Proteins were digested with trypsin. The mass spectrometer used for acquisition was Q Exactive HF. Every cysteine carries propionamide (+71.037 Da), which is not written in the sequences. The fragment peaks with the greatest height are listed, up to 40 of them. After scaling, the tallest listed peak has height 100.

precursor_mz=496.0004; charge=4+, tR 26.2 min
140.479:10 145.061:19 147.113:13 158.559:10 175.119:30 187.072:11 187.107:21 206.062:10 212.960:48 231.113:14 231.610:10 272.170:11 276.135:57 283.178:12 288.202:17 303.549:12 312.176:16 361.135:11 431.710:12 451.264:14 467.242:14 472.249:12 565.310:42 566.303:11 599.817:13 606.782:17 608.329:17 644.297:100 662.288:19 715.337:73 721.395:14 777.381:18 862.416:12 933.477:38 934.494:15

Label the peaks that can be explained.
[(175.12, "y1 +R"), (288.20, "y2 +I"), (451.26, "y3 +Y"), (565.31, "y4 +N"), (721.40, "y6 +GV"), (933.48, "y8 +PD"), (467.24, "y8^2"), (608.33, "y11^2 +PGK"), (145.06, "b2 +SG"), (361.14, "b4 +ES"), (599.82, "y11-17^2"), (283.18, "int PGK")]

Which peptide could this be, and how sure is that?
{"SGESYKNPGKPDGVNYIR": "secure, 99%"}